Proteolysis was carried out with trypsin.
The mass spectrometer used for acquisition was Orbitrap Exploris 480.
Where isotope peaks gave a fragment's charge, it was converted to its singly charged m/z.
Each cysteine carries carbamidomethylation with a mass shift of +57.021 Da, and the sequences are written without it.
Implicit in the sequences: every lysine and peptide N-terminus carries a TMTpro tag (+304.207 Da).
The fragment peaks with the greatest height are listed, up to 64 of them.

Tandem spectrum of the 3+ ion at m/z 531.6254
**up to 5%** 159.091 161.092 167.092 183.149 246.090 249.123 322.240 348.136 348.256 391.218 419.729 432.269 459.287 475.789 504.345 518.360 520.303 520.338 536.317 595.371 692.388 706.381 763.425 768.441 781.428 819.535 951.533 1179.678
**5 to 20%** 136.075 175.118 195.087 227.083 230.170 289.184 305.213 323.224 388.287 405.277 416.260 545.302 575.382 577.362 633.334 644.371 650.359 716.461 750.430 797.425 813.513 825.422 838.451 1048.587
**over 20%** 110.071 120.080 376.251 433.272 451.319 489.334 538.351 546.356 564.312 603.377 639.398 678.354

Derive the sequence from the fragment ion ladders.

With a charge of 3+, the precursor at m/z 531.6254 amounts to 1591.854 Da as a neutral molecule.

Starting from water plus a proton (19.018), the y series reads from the C-terminus:
y1 451.319: +432.301 = K(+304.21)
y2 538.351: +87.032 = S
y3 639.398: +101.047 = T
y4 768.441: +129.043 = E
From the final y ion to the full peptide (MH+): 824.42 = an unassigned stretch

Starting from a proton (1.007), the b series reads from the N-terminus:
b1 433.272: +432.265 = Q with the terminal +304.21
b2 564.312: +131.040 = M
b3 678.354: +114.042 = N
b4 825.422: +147.068 = F

This spectrum was matched to QMNFETSK, which has a computed mass of 1591.853 Da.

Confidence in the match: 99%
Annotation: 433.272 -> b1; 120.080 -> Imm-F; 678.354 -> b3; 451.319 -> y1; 538.351 -> y2; 639.398 -> y3; 564.312 -> b2; 305.213 -> intact tag; 825.422 -> b4; 405.277 -> a1; 750.430 -> y4-H2O; 650.359 -> a3; 797.425 -> a4; 768.441 -> y4; 246.090 -> int(MN); 536.317 -> a2; 520.338 -> y2-H2O